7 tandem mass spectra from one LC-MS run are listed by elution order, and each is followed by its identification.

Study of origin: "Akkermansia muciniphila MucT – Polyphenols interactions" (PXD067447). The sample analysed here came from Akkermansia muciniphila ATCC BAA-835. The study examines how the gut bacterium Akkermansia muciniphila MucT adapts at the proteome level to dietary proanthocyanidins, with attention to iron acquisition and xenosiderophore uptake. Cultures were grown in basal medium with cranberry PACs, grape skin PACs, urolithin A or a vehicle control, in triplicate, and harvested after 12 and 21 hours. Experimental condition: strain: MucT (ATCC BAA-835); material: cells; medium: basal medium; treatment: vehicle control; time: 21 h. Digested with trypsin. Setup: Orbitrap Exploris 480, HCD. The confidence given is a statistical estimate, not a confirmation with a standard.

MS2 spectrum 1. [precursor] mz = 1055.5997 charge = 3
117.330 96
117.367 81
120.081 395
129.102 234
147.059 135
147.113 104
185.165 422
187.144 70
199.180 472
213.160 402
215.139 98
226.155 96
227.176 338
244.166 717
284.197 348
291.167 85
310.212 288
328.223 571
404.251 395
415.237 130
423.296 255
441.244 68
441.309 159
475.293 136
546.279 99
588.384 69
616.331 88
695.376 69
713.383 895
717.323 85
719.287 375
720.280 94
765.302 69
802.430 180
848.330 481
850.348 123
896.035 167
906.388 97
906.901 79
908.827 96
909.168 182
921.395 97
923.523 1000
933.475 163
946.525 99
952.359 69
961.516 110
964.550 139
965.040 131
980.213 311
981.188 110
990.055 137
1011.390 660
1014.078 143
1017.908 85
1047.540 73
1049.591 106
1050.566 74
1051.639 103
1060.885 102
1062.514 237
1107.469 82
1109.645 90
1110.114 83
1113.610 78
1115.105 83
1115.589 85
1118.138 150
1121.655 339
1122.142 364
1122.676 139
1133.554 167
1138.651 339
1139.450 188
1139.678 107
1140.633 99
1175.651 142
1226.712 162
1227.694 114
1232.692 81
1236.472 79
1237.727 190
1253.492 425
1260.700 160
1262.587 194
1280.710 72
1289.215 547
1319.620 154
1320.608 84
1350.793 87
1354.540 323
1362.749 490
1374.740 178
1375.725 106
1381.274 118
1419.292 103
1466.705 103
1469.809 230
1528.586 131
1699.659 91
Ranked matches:
#1 IITLFGGLDQKGMPTNKLVSKPLPPDLGSK (99%)
What each peak is: immonium F = 120.081; y1-H2O = 129.102; y1 = 147.113; int LV-CO = 185.165; int IT-CO = 187.144; a2 = 199.180; int LV = 213.160; int IT = 215.139; int KP = 226.155; b2 = 227.176; y3 = 291.167; b3-H2O = 310.212; b3 = 328.223; y4 = 404.251; b4-H2O = 423.296; b4 = 441.309; int ITLF = 475.293; b5 = 588.384; y6 = 616.331; y7-H2O = 695.376; y7 = 713.383; y17++ = 896.035; y9 = 923.523; y27+++ = 946.525; b18++ = 964.550; y28+++ = 980.213; y19++ = 990.055; b19++ = 1014.078; y29+++ = 1017.908; prec-H2O+++ = 1049.591; y21++ = 1118.138; b21++ = 1121.655; y11 = 1138.651; y22++ = 1175.651; b23++ = 1226.712; y12 = 1237.727; y24++ = 1260.700; y25-NH3++ = 1280.710; y25++ = 1289.215; y13 = 1350.793; y26++ = 1362.749; b13 = 1374.740; b26++ = 1381.274; y27++ = 1419.292; y28++ = 1469.809

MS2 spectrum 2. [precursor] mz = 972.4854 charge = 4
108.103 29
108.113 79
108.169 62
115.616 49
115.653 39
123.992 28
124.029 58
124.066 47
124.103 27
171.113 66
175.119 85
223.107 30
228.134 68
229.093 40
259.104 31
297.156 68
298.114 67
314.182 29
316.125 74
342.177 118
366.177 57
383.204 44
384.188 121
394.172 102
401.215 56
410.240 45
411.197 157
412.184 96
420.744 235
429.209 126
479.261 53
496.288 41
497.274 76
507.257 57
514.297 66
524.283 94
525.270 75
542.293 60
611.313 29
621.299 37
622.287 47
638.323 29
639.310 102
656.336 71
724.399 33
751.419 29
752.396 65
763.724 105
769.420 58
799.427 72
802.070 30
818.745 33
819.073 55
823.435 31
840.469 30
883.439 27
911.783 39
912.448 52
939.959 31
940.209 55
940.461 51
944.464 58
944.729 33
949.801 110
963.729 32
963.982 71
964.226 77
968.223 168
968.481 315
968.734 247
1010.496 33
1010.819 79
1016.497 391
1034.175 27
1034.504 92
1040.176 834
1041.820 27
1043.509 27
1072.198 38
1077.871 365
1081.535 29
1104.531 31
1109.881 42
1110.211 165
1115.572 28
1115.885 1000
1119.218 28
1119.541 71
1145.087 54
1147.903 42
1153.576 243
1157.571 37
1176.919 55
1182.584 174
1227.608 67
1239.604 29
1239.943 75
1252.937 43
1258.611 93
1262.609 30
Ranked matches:
#1 IGGNSINLAEANSLEDFKSRENVYFYDRAPNLNR (90%)
What each peak is: b2 = 171.113; y1 = 175.119; b3 = 228.134; int GGN = 229.093; int GNS = 259.104; a4 = 314.182; int GGNS = 316.125; b4 = 342.177; a5 = 401.215; b5-H2O = 411.197; b5-NH3 = 412.184; y7++ = 420.744; b5 = 429.209; a6 = 514.297; b6-H2O = 524.283; b6-NH3 = 525.270; b6 = 542.293; b7-H2O = 638.323; b7-NH3 = 639.310; b7 = 656.336; b8-NH3 = 752.396; y18+++ = 763.724; b8 = 769.420; y19+++ = 802.070; b9-NH3 = 823.435; y22+++ = 911.783; y23+++ = 949.801; y15++ = 963.982; prec-NH3++++ = 968.223; prec-NH3++++ iso1 = 968.481; prec-NH3++++ iso2 = 968.734; y26+++ = 1040.176; y27+++ = 1077.871; y28+++ = 1115.885; y18++ = 1145.087; y29+++ = 1153.576; y30+++ = 1182.584; y32+++ = 1239.604; y32+++ iso1 = 1239.943; y33+++ = 1258.611

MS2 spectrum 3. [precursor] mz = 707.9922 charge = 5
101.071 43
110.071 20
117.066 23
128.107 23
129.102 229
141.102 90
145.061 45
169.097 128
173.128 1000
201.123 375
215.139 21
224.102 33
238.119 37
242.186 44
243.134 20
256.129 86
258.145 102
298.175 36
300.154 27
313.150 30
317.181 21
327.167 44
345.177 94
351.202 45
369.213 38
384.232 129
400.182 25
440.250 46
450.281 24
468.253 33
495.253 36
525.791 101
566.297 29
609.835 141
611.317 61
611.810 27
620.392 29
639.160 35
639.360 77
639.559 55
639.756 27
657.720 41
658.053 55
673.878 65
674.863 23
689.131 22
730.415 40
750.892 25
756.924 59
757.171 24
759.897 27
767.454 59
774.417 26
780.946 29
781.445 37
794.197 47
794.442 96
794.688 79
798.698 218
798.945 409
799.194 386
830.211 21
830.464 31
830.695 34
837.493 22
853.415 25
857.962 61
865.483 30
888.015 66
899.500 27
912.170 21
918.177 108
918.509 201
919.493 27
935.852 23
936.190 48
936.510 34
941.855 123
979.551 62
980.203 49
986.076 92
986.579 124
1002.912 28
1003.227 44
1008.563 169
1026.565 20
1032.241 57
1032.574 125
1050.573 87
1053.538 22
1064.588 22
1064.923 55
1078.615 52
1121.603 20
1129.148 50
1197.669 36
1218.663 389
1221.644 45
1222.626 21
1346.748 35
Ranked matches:
#1 TVGSPASLAGTSLHTGQPVTLTLKPAPADFGIKFR (99%)
What each peak is: immonium Q = 101.071; immonium H = 110.071; int GS-CO = 117.066; int PA-CO = 141.102; int GS = 145.061; int PA = 169.097; a2 = 173.128; b2 = 201.123; int TL = 215.139; int SPA-H2O = 238.119; int LK = 242.186; int SPA = 256.129; b3 = 258.145; int PVT = 298.175; int GSPA = 313.150; a4 = 317.181; b4-H2O = 327.167; b4 = 345.177; int PASL = 369.213; y6++ = 384.232; int PASLA = 440.250; y3 = 450.281; y8-H2O++ = 468.253; b6-H2O = 495.253; y9++ = 525.791; y11++ = 609.835; y5 = 620.392; y18+++ = 657.720; y18+++ iso1 = 658.053; y12++ = 673.878; y6 = 767.454; y14++ = 780.946; y14++ iso1 = 781.445; y15++ = 837.493; y24+++ = 865.483; y16++ = 888.015; y26+++ = 918.177; y26+++ iso1 = 918.509; y27+++ = 941.855; y28+++ = 979.551; y18++ = 986.076; y18++ iso1 = 986.579; y29+++ = 1008.563; y30+++ = 1032.241; y30+++ iso1 = 1032.574; y9 = 1050.573; y31+++ = 1064.588; y31+++ iso1 = 1064.923; y20++ = 1078.615; y10 = 1121.603; y21++ = 1129.148; y22++ = 1197.669; y11 = 1218.663; y12 = 1346.748

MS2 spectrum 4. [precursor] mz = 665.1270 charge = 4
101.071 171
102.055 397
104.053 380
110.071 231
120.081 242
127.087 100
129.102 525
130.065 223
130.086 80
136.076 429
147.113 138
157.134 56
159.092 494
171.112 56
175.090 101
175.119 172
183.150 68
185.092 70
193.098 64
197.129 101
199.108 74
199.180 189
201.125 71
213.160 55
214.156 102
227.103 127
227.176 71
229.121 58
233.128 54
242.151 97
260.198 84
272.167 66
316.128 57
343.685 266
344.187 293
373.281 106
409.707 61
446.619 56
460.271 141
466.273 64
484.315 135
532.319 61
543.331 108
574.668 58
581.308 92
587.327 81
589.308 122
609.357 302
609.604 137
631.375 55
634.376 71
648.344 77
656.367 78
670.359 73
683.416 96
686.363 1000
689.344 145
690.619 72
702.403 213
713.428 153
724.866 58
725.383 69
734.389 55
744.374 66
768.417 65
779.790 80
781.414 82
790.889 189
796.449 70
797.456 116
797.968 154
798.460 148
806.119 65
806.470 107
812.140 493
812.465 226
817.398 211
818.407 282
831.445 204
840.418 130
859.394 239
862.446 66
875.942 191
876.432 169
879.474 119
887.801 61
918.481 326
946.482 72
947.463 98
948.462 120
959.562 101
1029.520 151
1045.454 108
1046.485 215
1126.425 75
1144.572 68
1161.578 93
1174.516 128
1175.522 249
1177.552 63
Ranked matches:
#1 QLLQFGIKKIDVIDQSEDDVLIK (90%)
What each peak is: a1 = 101.071; immonium E = 102.055; immonium F = 120.081; y1-H2O = 129.102; y1-NH3 = 130.086; y1 = 147.113; a2 = 214.156; b2 = 242.151; y2 = 260.198; y3 = 373.281; b4-NH3 = 466.273; b11-NH3++ = 634.376; b6-NH3 = 670.359; b12-H2O++ = 683.416; y6 = 702.403; y20+++ = 768.417; b14-NH3++ = 797.968; y21+++ = 806.119; b14++ = 806.470; y7 = 831.445; y8 = 918.481; y9-NH3 = 1029.520; y10 = 1161.578
Likely co-fragmented peptide: TLHTQYDWEMPEWVR, 3+, precursor 664.31. Ions: y1 = 175.119; b5 = 581.308; y4 = 589.308; y5 = 686.363; y6 = 817.398; b7 = 859.394; b9 = 1174.516

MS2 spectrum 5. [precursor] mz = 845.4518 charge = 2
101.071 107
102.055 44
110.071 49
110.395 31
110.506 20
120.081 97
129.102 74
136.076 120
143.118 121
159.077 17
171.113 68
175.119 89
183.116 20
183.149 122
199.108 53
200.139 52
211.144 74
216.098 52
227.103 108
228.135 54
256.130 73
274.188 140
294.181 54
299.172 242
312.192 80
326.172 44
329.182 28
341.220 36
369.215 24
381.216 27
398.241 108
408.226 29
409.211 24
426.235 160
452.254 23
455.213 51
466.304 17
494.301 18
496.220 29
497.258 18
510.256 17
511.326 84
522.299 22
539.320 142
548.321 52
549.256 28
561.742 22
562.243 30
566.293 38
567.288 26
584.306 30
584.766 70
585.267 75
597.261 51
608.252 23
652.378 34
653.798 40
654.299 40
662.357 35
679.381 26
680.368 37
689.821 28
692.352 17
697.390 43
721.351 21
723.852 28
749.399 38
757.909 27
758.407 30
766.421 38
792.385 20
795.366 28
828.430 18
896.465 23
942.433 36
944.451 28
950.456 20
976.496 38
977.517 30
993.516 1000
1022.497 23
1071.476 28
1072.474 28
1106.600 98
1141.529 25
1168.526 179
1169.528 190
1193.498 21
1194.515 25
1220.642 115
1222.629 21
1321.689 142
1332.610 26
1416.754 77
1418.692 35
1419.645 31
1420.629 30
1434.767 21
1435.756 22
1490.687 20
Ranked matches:
#1 SAPITNIPFSNPLYR (99%)
What each peak is: immonium F = 120.081; immonium Y = 136.076; b2 = 159.077; y1 = 175.119; a3 = 228.135; b3 = 256.130; int PIT-H2O = 294.181; int PIT = 312.192; int ITN = 329.182; a4 = 341.220; b4 = 369.215; int PITN = 426.235; b5-H2O = 452.254; y8++ = 497.258; int PITNI = 539.320; y4 = 548.321; b6-H2O = 566.293; b6 = 584.306; y5 = 662.357; b7-H2O = 679.381; b7-NH3 = 680.368; b7 = 697.390; y6 = 749.399; y13-NH3++ = 757.909; y13-NH3++ iso1 = 758.407; y13++ = 766.421; y7 = 896.465; y8-NH3 = 976.496; y8 = 993.516; y9 = 1106.600; y10 = 1220.642; y11 = 1321.689; y12-H2O = 1416.754; y12 = 1434.767

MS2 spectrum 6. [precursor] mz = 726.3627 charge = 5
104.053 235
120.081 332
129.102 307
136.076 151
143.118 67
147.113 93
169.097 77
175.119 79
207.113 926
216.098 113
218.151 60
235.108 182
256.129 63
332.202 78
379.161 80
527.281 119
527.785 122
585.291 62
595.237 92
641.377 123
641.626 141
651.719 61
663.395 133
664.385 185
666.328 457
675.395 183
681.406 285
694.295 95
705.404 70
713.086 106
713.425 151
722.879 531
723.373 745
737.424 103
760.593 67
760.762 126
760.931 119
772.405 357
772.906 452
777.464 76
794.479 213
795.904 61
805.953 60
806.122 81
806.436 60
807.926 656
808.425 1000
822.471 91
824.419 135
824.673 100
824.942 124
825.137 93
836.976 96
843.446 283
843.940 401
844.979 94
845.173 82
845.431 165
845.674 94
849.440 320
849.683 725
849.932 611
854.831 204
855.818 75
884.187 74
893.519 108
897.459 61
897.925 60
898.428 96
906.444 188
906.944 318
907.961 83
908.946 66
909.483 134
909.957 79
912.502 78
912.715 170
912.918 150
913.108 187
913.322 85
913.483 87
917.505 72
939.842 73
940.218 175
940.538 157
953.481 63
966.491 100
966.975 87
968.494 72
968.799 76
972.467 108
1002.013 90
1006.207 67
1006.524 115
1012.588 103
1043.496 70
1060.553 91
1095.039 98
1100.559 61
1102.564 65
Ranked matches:
#1 SFTNYIARFPDKGEANMAAVLYDRAFNYLNR (90%)
What each peak is: immonium M = 104.053; immonium F = 120.081; immonium Y = 136.076; y1 = 175.119; a2 = 207.113; b2 = 235.108; int TNY = 379.161; y8++ = 527.281; y8++ iso1 = 527.785; y10++ = 666.328; y11++ = 722.879; y12++ = 772.405; y12++ iso1 = 772.906; y13++ = 807.926; y13++ iso1 = 808.425; y14++ = 843.446; y14++ iso1 = 843.940; y7 = 897.459; b16-NH3++ = 897.925; b16-NH3++ iso1 = 898.428; b16++ = 906.444; b16++ iso1 = 906.944; y15++ = 908.946; b8 = 953.481; b9 = 1100.559

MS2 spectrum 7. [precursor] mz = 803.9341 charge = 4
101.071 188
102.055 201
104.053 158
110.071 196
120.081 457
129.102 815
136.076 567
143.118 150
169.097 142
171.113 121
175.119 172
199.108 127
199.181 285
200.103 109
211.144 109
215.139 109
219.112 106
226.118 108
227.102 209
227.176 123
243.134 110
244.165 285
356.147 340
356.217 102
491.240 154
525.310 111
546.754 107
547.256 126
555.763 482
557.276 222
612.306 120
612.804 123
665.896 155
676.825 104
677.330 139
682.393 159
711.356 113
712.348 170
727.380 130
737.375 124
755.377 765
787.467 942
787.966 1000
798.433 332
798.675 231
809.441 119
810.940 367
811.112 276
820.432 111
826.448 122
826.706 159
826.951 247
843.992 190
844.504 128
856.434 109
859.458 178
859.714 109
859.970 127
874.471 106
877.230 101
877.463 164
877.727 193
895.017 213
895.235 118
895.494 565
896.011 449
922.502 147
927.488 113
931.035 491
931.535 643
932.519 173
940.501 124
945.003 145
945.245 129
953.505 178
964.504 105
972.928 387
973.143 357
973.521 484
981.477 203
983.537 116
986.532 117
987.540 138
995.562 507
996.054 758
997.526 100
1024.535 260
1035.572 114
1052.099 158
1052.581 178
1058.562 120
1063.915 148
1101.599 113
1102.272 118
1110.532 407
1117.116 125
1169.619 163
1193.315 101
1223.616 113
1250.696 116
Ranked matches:
#1 TNNRAPTPEEIEACLPIIMHEIRVIQPK (90%)
What each peak is: immonium Q = 101.071; immonium E = 102.055; immonium M = 104.053; immonium H = 110.071; y1-H2O = 129.102; y2 = 244.165; int PEE = 356.147; b9++ = 491.240; y13+++ = 525.310; b10-H2O++ = 546.754; b10-NH3++ = 547.256; b10++ = 555.763; b5 = 557.276; b11++ = 612.306; b11++ iso1 = 612.804; b12++ = 676.825; b12++ iso1 = 677.330; y11++ = 682.393; b13++ = 712.348; b7-H2O = 737.375; b7 = 755.377; y13++ = 787.467; y13++ iso1 = 787.966; y14++ = 843.992; y16-NH3++ = 922.502; y16++ = 931.035; y16++ iso1 = 931.535; b9 = 981.477; y17-H2O++ = 986.532; y17++ = 995.562; y18++ = 1052.099; b10 = 1110.532; b11 = 1223.616; y10 = 1250.696